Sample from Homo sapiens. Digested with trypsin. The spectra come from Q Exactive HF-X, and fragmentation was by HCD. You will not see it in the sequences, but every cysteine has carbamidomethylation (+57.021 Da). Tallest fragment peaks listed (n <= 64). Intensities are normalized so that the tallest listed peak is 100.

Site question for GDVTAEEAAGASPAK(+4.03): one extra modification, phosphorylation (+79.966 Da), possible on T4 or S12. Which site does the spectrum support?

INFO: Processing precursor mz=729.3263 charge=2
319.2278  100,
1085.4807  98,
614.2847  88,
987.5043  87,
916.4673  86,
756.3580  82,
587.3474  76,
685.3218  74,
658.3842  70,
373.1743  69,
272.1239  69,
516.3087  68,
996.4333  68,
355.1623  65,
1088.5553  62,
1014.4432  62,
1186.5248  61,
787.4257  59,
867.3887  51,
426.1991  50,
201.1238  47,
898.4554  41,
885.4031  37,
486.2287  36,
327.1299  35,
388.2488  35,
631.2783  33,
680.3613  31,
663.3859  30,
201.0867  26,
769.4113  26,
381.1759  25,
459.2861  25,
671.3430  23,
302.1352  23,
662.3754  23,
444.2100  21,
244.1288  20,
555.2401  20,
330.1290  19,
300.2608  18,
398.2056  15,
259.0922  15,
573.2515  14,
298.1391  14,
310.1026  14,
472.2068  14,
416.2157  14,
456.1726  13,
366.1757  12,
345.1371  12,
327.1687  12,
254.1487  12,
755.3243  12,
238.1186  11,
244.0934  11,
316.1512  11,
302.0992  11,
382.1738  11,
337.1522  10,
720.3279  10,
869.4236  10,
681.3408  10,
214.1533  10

On the basis of y6 at 614.2847, y8 at 756.3580 and y11 at 1085.4807, the site that fits is S12, not T4. S12 is the modified position, so the peptide reads GDVTAEEAAGAS(+79.97)PAK(+4.03).

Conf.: 99%
Peak identities:
201.0867  internal AE
201.1238  internal VT
244.1288  a3
259.0922  internal EE
272.1239  b3
298.1391  internal DVT-H2O
302.1352  internal TAE
316.1512  internal DVT
319.2278  y3
330.1290  internal AEE
355.1623  b4-H2O
373.1743  b4
388.2488  y4-H3PO4
416.2157  a5
426.1991  b5-H2O
444.2100  b5
459.2861  y5-H3PO4
486.2287  y4
516.3087  y6-H3PO4
555.2401  b6-H2O
573.2515  b6
587.3474  y7-H3PO4
614.2847  y6
658.3842  y8-H3PO4
685.3218  y7
720.3279  parent-H2O(2+)
755.3243  b8-H2O
756.3580  y8
787.4257  y9-H3PO4
867.3887  y9-H2O
885.4031  y9
916.4673  y10-H3PO4
987.5043  y11-H3PO4
996.4333  y10-H2O
1014.4432  y10
1085.4807  y11
1088.5553  y12-H3PO4
1186.5248  y12